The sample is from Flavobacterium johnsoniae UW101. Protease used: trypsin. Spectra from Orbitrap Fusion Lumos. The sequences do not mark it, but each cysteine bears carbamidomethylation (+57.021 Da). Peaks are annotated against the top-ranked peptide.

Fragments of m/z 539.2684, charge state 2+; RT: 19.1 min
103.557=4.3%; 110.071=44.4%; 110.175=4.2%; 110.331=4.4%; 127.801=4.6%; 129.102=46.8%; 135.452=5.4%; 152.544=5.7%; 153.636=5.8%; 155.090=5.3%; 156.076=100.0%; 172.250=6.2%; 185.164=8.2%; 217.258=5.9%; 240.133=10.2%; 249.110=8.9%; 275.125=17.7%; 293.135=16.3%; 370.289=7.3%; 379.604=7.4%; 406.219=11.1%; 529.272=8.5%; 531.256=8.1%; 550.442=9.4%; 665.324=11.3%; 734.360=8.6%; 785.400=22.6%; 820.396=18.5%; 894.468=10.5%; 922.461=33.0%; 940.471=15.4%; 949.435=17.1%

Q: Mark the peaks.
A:
imm. H	110.071
y1	156.076
b2-H2O	240.133
y2-H2O	275.125
y2	293.135
y3	406.219
b7	785.400
y7	820.396
a8	894.468
b8	922.461
y8	949.435

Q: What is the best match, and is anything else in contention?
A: KEGEEVLHH
P(correct): 0.99
Also possible: none in contention

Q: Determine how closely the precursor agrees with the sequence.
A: Theoretical m/z 539.2698; mass error -2.6 ppm.

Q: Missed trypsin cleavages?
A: 1, namely after K1.

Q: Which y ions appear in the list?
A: y1, y2, y3, y7 and y8.

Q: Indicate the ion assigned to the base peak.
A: The ion y1 gives the peak at m/z 156.076; it corresponds to the last residue (H), charge 1+.